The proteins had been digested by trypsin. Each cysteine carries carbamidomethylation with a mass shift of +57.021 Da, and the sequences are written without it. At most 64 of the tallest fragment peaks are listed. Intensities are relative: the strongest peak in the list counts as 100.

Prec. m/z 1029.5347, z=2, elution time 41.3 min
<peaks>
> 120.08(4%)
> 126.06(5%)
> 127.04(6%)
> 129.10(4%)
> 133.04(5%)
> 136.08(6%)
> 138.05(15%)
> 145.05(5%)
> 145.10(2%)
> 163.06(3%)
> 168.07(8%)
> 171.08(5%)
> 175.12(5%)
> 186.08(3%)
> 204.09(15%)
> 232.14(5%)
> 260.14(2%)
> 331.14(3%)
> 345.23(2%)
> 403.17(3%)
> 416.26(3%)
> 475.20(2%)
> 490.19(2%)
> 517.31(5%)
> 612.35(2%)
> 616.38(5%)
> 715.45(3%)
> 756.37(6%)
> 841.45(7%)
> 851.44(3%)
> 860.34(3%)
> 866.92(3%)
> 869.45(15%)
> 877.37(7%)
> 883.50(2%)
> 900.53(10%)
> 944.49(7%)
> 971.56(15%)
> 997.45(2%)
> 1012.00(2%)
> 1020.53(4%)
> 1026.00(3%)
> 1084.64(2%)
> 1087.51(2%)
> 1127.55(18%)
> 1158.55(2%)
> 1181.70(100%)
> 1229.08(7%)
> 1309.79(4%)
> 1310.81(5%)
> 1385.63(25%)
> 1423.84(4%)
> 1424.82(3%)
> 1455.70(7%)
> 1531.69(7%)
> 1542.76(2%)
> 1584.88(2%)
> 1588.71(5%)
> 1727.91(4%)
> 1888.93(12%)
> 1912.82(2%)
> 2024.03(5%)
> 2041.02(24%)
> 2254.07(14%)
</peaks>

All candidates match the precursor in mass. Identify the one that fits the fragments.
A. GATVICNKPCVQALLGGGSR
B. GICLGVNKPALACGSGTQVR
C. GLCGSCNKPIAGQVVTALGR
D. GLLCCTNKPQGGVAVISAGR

C - GLCGSCNKPIAGQVVTALGR.

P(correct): 99%
Marked peaks: 175.12 (y1), 232.14 (y2), 345.23 (y3), 416.26 (y4), 517.31 (y5), 616.38 (y6), 715.45 (y7), 900.53 (y9), 971.56 (y10), 1084.64 (y11), 1181.70 (y12), 1309.79 (y13), 1423.84 (y14), 1727.91 (y17), 944.49 (y18²⁺), 331.14 (b3), 475.20 (b5), 877.37 (b8), 1087.51 (b10), 1158.55 (b11), 883.50 (y9-NH3), 860.34 (b8-NH3), 1020.53 (precursor-H2O²⁺), 403.17 (int(CNK)), 133.04 (C(cam) immonium), 1310.81 (y13 M+1)